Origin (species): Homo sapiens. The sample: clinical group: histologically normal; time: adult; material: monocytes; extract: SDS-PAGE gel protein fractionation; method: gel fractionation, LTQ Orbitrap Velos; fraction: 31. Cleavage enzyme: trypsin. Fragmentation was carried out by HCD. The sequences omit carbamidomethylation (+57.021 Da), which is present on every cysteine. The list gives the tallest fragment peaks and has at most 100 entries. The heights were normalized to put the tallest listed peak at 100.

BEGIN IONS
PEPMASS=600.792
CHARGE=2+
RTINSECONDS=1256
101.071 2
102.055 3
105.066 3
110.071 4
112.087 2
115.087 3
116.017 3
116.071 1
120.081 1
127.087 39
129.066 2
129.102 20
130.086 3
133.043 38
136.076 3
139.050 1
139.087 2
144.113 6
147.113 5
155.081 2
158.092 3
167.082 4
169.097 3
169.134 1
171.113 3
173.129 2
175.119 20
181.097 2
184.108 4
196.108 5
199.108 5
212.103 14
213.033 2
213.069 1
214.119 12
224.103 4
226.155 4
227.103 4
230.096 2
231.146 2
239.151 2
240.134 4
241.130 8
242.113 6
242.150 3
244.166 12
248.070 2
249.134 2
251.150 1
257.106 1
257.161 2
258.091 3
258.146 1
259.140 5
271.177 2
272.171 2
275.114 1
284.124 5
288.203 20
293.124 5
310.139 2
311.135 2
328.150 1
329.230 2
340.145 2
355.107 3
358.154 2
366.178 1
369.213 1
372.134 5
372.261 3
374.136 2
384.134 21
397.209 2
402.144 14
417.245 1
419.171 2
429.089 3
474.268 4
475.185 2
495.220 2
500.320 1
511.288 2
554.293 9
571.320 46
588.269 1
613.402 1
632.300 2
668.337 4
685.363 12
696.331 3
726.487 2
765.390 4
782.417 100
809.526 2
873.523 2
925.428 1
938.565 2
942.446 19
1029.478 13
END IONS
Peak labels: y1 = 175.119; y2 = 288.203; y3 = 417.245; y4 = 474.268; y5 = 571.320; y6 = 685.363; y7 = 782.417; y8 = 942.446; y9 = 1029.478; b2 = 259.140; b3 = 419.171; y1-NH3 = 158.092; y2-NH3 = 271.177; y5-NH3 = 554.293; y6-NH3 = 668.337; y7-NH3 = 765.390; y8-NH3 = 925.428; b2-H2O = 241.130; b2-NH3 = 242.113; b3-NH3 = 402.144; a1 = 144.113; a2 = 231.146; int PG-CO = 127.087; int PG = 155.081; int PN-CO = 184.108; int PN = 212.103; int CP-CO = 230.096; int SC = 248.070; int CP = 258.091; int PGE = 284.124; int PNPG = 366.178; int CPN = 372.134; int PGEI = 397.209; int PNPGE = 495.220; imm(E) = 102.055; imm(R-NH3) = 112.087; imm(C(cam)) = 133.043
Suggested sequence: (carb)-KSCPNPGEIR
Probability: 99%
Formula: C48H81N17O17S
Source protein: Complement decay-accelerating factor (CD55, P08174)